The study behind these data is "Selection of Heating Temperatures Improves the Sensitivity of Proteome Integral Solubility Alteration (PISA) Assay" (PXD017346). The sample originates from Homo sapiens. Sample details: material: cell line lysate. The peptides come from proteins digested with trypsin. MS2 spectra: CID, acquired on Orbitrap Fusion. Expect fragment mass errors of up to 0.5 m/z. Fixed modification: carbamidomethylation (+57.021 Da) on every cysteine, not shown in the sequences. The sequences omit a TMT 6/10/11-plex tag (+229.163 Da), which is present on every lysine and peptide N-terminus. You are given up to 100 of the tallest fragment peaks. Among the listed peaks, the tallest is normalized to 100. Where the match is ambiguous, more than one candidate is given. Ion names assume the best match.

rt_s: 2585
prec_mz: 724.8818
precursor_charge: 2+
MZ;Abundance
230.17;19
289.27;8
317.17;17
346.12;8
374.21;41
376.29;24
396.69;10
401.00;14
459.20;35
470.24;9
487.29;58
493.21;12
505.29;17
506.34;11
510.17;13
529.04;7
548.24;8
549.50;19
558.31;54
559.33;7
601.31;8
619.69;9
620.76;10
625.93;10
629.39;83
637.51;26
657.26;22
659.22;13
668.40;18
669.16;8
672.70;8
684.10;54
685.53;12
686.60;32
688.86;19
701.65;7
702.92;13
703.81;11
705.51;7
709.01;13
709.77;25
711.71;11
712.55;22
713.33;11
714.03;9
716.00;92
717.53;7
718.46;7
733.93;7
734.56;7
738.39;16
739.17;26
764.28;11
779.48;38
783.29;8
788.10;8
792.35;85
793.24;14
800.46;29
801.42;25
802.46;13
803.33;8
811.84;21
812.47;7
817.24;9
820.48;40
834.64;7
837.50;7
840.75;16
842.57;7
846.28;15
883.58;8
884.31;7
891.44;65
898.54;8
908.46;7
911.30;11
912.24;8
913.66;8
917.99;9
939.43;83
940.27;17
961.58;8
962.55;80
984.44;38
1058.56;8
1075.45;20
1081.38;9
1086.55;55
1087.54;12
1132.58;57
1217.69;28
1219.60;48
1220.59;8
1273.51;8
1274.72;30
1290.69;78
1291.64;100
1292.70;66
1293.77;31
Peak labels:
a1 289.27
b1 317.17
y3-NH3 or a2 346.12
b2 374.21
a3 459.20
b3 487.29
y4-NH3 493.21
y4 510.17
b4 558.31
b4 13C 559.33
a5 601.31
b5 629.39
y5 657.26
precursor-H2O²⁺ 716.00
b6 792.35
b6 13C 793.24
y6 820.48
y7 891.44
b7 939.43
b7 13C 940.27
y8 962.55
y9 1075.45
b8 1086.55
b8 13C 1087.54
y10 1132.58
b9 1217.69
b10 1274.72
Assignment: SGLAAYFFMGR
Confidence: 0.99
Formula: C65[13C]4H102N15[15N]O16S; Calculated monoisotopic mass: 1447.7485 Da; Matched intensity: 46%; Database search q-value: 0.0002; Source protein: CKLF-like MARVEL transmembrane domain-containing protein 6 (CMTM6, Q9NX76); Location: 23-33; Protein's organism: Homo sapiens; Precursor neutral mass: 1447.749 Da; Order not shown by the fragments: none